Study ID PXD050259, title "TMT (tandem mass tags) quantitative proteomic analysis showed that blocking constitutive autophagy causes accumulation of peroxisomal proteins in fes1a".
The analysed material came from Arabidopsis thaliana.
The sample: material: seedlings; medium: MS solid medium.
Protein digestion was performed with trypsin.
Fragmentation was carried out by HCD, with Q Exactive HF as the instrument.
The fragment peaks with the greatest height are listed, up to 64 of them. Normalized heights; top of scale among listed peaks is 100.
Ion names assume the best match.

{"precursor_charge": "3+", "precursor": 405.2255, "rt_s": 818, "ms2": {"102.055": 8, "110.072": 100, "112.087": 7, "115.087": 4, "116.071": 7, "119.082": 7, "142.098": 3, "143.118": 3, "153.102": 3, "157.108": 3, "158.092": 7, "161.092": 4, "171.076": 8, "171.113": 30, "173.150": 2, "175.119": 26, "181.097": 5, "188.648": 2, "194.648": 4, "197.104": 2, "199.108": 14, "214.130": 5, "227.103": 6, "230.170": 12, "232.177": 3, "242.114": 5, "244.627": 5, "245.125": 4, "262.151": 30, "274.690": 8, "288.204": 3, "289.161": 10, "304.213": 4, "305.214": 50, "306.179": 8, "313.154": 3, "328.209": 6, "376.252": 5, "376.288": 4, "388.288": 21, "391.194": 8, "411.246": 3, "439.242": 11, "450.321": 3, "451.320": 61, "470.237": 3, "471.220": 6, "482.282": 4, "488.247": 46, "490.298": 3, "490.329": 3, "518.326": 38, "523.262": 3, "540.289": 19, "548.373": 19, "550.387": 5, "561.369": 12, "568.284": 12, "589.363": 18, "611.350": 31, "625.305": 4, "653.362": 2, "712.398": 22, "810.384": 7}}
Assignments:
102.055 E immonium
110.072 H immonium
112.087 R-NH3 immonium
157.108 y_1-H2O
158.092 y_1-NH3
175.119 y_1
199.108 int PE-CO
227.103 int PE
244.627 y_4^2
245.125 y_2-NH3
262.151 y_2
305.214 tag ion
313.154 y_5^2
376.288 a_1
391.194 y_3
470.237 y_4-H2O
471.220 y_4-NH3
488.247 y_4
490.329 a_2
518.326 b_2
561.369 a_3
589.363 b_3
625.305 y_5
810.384 y_7
Best candidate: [TMTpro]-VNAHPESR, probability 0.99
Molecular formula: C45[13C]7H85N15[15N]2O16
Calculated mass: 1212.6536 Da
Explained intensity: 52%
Backbone bonds with an ion: 7 of 7
Measured neutral mass: 1212.655 Da